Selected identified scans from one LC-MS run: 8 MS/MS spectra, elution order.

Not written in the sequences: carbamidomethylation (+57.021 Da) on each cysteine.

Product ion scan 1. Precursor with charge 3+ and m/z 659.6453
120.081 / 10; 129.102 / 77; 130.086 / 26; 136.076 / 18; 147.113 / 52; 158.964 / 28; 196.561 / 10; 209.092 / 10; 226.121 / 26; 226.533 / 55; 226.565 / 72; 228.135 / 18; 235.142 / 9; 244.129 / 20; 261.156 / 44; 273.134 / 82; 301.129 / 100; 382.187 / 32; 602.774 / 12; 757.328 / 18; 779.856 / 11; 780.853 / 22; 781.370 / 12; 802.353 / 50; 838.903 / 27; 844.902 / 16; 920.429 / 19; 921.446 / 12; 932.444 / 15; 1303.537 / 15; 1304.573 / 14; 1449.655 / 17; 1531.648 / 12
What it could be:
1. HYVQGGDFGNREENINK [90%]
Matched intensity: 66%; Cleavages seen: 7 of 16; Protein: 60S ribosomal protein L7 (FOMPIDRAFT_1024565, S8E162); Residues: 228-244; Stretches of unproven order: V3-Q4, G5-D7, F8-N14
Peak identities:
  301.129 b2
  273.134 a2
  129.102 y1-H2O
  147.113 y1
  802.353 b14(2+)
  261.156 y2
  382.187 b3-H2O
  838.903 y15(2+)
  130.086 y1-NH3
  780.853 y14-NH3(2+)
  244.129 y2-NH3
  920.429 y16(2+)
  136.076 immonium Y
  757.328 b7
  228.135 internal VQ
  1449.655 y13
  120.081 immonium F

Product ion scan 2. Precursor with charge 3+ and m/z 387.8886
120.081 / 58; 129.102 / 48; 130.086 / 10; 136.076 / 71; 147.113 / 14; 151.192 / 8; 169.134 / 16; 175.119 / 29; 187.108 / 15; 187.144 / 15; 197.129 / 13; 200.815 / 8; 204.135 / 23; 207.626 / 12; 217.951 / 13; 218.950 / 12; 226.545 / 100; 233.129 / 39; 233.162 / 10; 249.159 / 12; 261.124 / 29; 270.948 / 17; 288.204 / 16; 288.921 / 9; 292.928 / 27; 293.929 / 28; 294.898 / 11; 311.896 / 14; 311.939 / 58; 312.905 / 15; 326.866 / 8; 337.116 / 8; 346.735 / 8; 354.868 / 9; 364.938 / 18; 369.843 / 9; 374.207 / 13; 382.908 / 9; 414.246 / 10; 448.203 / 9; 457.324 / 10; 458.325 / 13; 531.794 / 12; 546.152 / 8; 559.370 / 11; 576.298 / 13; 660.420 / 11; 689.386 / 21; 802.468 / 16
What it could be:
1. VPYILKEDGK [99%]
Matched intensity: 31%; Cleavages seen: 8 of 9; Stretches of unproven order: E7-D8
Peak identities:
  136.076 immonium Y
  129.102 y1-H2O
  204.135 y2
  689.386 y6
  169.134 a2
  802.468 y7
  187.108 y2-NH3
  147.113 y1
  576.298 y5
  197.129 b2
  374.207 internal PYI
  531.794 y9(2+)
  130.086 y1-NH3
  448.203 y4
  354.868 y9(3+)

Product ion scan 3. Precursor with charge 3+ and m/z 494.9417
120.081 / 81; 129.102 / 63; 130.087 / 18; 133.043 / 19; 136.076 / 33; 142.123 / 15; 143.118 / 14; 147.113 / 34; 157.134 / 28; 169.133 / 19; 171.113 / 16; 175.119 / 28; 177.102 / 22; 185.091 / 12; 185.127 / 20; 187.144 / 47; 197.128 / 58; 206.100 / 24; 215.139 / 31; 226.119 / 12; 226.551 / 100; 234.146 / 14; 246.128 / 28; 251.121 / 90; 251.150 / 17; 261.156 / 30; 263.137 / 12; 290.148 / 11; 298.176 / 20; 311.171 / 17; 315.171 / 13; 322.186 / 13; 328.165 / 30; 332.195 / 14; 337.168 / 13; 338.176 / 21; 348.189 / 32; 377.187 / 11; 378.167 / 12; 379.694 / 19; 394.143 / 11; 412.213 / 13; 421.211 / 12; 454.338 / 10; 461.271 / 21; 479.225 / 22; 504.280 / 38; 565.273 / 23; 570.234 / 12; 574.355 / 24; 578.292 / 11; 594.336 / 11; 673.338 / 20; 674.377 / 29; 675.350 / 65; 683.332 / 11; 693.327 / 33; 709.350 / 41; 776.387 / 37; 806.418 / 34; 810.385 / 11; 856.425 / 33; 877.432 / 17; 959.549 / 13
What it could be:
1. CIIHTAGGVLLNSK [90%]
Matched intensity: 17%; Cleavages seen: 8 of 13; Protein: Uncharacterized protein (FOMPIDRAFT_1156848, S8FTQ8); Residues: 291-304; Stretches of unproven order: C1-H4, T5-G7
Peak identities:
  129.102 y1-H2O
  147.113 y1
  348.189 y3
  246.128 a2
  574.355 y5
  461.271 y4
  133.043 a1
  130.087 y1-NH3
  234.146 y2
  959.549 y10
  377.187 b7(2+)
  810.385 b8

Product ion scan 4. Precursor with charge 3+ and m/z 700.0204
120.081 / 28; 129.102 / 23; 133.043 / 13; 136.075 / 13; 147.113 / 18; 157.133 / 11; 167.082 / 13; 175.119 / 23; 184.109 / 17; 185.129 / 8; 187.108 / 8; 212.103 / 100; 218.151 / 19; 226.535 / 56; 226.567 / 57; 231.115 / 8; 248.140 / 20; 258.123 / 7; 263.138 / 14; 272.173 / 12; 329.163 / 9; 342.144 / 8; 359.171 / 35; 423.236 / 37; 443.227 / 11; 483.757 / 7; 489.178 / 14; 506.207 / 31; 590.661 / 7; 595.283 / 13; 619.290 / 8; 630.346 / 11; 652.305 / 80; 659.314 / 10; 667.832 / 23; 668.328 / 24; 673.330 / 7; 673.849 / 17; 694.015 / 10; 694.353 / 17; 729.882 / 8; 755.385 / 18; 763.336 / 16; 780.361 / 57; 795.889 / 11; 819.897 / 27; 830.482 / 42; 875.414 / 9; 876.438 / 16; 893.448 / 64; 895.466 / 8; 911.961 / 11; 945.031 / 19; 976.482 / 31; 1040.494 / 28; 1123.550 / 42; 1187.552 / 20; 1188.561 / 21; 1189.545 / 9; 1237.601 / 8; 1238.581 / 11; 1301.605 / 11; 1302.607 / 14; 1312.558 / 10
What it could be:
1. QFAIEYSGVRPDIMCIAK [90%]
Matched intensity: 26%; Cleavages seen: 8 of 17; Protein: 4-aminobutyrate aminotransferase (FOMPIDRAFT_38932, S8G2K4); Residues: 262-279; Stretches of unproven order: Q1-F2, G8-I16
Peak identities:
  976.482 b17(2+)
  120.081 immonium F
  819.897 y14(2+)
  129.102 y1-H2O
  248.140 a2
  218.151 y2
  755.385 y13(2+)
  147.113 y1
  673.849 y12(2+)
  694.353 precursor-NH3(3+)
  876.438 y15(2+)
  136.075 immonium Y
  133.043 immonium C(cam)
  630.346 y11(2+)
  795.889 b14-NH3(2+)
  911.961 y16(2+)
  443.227 b4-NH3
  694.015 precursor-H2O(3+)
  329.163 b3-H2O
  875.414 b15-H2O(2+)
  729.882 b13-H2O(2+)
  673.330 b12-H2O(2+)
  258.123 b2-H2O

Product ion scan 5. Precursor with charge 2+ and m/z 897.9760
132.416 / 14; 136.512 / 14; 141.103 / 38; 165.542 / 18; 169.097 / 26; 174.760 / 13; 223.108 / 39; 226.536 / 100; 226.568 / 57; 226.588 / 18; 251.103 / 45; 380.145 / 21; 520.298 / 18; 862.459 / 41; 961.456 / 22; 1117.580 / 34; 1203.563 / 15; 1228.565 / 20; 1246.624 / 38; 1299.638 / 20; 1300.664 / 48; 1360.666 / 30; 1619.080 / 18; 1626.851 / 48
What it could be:
1. APPGLLEGVQTPDMITR [90%]
Matched intensity: 32%; Cleavages seen: 5 of 16; Stretches of unproven order: P3-L6, G8-D13, M14-R17
Peak identities:
  1626.851 y15
  862.459 y16(2+)
  141.103 a2
  1246.624 y11
  1117.580 y10
  169.097 b2
  520.298 y4

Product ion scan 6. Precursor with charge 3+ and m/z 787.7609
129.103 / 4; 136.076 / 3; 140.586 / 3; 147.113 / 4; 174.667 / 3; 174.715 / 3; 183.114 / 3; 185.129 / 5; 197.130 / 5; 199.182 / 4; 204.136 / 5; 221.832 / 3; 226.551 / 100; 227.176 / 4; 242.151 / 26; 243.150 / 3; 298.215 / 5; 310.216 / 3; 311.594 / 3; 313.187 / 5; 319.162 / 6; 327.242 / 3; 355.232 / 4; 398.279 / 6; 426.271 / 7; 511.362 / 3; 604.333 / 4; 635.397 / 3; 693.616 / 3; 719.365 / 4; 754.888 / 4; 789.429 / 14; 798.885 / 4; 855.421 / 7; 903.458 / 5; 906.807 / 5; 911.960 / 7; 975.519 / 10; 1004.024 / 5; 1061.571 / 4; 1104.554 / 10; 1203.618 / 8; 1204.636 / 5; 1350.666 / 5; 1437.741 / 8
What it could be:
1. GALLALLNSASFVEGGKEVSVDGK [99%]
Matched intensity: 43%; Cleavages seen: 15 of 23; Stretches of unproven order: G1-L3, N8-S9, G15-E18, V19-V21
Peak identities:
  242.151 b3
  1104.554 y11
  975.519 y10
  1203.618 y12
  1437.741 y14
  426.271 b5
  855.421 y17(2+)
  911.960 y18(2+)
  398.279 a5
  319.162 y3
  298.215 internal ALL
  903.458 y18-NH3(2+)
  204.136 y2
  1350.666 y13
  1004.024 y20(2+)
  129.103 y1-H2O
  355.232 b4
  604.333 y6
  754.888 y15(2+)
  147.113 y1
  719.365 y14(2+)
  327.242 a4

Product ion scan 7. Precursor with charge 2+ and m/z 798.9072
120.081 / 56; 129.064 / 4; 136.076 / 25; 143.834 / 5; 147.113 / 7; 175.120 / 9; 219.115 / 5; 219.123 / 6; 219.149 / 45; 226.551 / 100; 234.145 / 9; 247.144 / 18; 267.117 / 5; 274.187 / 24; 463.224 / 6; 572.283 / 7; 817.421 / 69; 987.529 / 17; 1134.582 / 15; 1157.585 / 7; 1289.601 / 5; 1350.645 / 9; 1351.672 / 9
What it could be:
1. FVSEFGIPSFPDVR [90%]
Matched intensity: 58%; Cleavages seen: 6 of 13; Protein: Beta-mannosidase B (FOMPIDRAFT_63148, S8F6W3); Residues: 541-554; Stretches of unproven order: F1-V2, S3-E4, G6-I7, P8-D12
Peak identities:
  817.421 y7
  120.081 immonium F
  219.149 a2
  274.187 y2
  247.144 b2
  987.529 y9
  1134.582 y10
  1350.645 y12
  175.120 y1
  463.224 b4

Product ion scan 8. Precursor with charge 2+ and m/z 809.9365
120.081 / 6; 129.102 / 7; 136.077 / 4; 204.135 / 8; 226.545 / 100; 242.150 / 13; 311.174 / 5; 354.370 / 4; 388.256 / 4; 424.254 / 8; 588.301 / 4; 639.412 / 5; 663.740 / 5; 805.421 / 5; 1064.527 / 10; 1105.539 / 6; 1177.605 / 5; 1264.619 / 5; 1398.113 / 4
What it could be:
1. AGILSLMQSCAVALGK [90%]
Matched intensity: 31%; Cleavages seen: 7 of 15; Stretches of unproven order: A1-I3, M7-Q8, S9-V12, A13-L14, G15-K16
Peak identities:
  242.150 b3
  1064.527 y10
  204.135 y2
  424.254 b5-H2O
  129.102 y1-H2O
  1264.619 y12
  1177.605 y11
  805.421 y8
  388.256 y4

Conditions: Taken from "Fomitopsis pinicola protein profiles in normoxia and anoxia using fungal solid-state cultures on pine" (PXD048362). Sample species: Fomitopsis pinicola. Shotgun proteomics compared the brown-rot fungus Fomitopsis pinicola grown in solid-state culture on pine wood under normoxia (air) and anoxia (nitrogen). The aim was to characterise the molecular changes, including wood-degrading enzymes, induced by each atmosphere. The proteins underwent trypsin digestion. MS used: Orbitrap Exploris 480.